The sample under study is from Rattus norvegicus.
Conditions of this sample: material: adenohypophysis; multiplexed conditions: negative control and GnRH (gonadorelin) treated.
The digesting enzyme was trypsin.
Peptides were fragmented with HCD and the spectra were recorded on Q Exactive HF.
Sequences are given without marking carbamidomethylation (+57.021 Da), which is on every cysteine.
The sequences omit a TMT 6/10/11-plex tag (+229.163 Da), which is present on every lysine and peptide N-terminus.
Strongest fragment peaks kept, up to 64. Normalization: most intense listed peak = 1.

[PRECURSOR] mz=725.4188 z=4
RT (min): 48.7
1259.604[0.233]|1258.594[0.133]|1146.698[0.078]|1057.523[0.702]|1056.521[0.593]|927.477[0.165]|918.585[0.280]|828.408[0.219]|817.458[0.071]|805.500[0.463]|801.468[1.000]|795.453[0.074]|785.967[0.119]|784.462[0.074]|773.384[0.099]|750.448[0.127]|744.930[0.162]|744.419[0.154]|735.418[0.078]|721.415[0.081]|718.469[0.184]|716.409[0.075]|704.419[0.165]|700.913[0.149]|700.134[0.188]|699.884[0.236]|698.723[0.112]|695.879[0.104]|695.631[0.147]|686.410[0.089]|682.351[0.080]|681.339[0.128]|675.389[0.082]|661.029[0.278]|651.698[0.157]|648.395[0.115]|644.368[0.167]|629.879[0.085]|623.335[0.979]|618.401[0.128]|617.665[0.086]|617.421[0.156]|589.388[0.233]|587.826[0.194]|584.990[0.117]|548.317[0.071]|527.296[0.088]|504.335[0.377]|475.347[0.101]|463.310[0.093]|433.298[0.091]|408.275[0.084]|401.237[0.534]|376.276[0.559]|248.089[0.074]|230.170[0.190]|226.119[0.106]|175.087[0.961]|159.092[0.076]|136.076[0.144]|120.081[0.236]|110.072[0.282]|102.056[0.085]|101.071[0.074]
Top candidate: YRPQTLADLISHQDILSTIQK 99%
Chemical formula: C124[13C]8H218N32[15N]2O38
Precursor mass error: +2.8 ppm
Share of listed intensity explained: 38%
Cleavages seen: 13 of 20
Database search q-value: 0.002
Protein's organism: Rattus norvegicus
Observed mass: 2897.646 Da
Order not shown by the fragments: Y1-T5, L6-D8, H12-Q13
Fragment ions:
- 376.276: y(1) +K
- 504.335: y(2) +Q
- 617.421: y(3) +I
- 718.469: y(4) +T
- 805.500: y(5) +S
- 918.585: y(6) +L
- 1146.698: y(8) +DI
- 675.389: y(16)³⁺
- 587.826: b(8)²⁺
- 644.368: b(9)²⁺ +L
- 700.913: b(10)²⁺ +I
- 744.419: b(11)²⁺ +S
- 584.990: b(13)³⁺ +HQ
- 623.335: b(14)³⁺ +D
- 661.029: b(15)³⁺ +I
- 698.723: b(16)³⁺ +L
- 735.418: b(11)-H2O²⁺
- 101.071: Q immonium
- 110.072: H immonium
- 136.076: Y immonium
- 230.170: whole tag